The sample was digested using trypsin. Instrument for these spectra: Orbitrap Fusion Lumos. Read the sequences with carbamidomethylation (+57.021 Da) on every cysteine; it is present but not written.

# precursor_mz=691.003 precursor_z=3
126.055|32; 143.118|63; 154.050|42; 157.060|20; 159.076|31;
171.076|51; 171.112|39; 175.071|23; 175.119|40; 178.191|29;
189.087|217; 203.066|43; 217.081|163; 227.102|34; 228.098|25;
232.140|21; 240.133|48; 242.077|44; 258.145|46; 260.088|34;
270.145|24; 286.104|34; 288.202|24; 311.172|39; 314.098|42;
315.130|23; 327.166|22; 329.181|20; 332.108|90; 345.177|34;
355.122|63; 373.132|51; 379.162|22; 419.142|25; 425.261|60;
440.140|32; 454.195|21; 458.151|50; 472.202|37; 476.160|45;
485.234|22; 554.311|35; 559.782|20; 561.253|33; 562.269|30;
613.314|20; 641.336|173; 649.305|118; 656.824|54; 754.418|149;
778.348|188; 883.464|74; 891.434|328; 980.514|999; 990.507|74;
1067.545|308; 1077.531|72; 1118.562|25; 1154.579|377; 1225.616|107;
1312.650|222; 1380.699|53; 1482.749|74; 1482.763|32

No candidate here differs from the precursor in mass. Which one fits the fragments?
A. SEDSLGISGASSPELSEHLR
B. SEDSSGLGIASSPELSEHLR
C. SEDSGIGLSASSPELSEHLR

Best fit: C

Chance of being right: 99%
Peaks accounted for: internal GI-CO at 143.118, internal SS-H2O at 157.060, internal SA at 159.076, internal GI at 171.112, internal SS at 175.071, y1+ at 175.119, a2+ at 189.087, internal DS at 203.066, b2+ at 217.081, internal PE at 227.102, internal SGI-H2O at 240.133, internal DSG-H2O at 242.077, internal SGI at 258.145, internal DSG at 260.088, y2+ at 288.202, b3-H2O+ at 314.098, internal GLSA at 329.181, b3+ at 332.108, b4+ at 419.142, y3+ at 425.261, b5-H2O+ at 458.151, b5+ at 476.160, y4+ at 554.311, y11++ at 613.314, y5+ at 641.336, y12++ at 656.824, y6+ at 754.418, y7+ at 883.464, y8+ at 980.514, y9+ at 1067.545, y10+ at 1154.579, y11+ at 1225.616, y12+ at 1312.650, y14+ at 1482.749